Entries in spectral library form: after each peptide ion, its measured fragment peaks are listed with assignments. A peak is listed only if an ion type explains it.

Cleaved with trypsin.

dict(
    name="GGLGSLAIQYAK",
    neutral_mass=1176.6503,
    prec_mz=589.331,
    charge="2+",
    msms=[(129.10, 66, "y(1)-H2O"), (147.11, 19, "y(1)"), (218.15, 16, "y(2)"), (228.13, 15, "b(3)"), (242.15, 11, "int(IQ)"), (329.18, 13, "int(GSLA)"), (381.21, 42, "y(3)"), (467.26, 15, "b(6)-H2O"), (491.26, 24, "y(4)-H2O"), (492.24, 14, "y(4)-NH3"), (509.27, 35, "y(4)"), (622.36, 45, "y(5)"), (693.39, 88, "y(6)"), (806.48, 45, "y(7)"), (893.51, 39, "y(8)"), (932.52, 15, "y(9)-H2O"), (950.53, 100, "y(9)")]
)
Chance of being right: 99%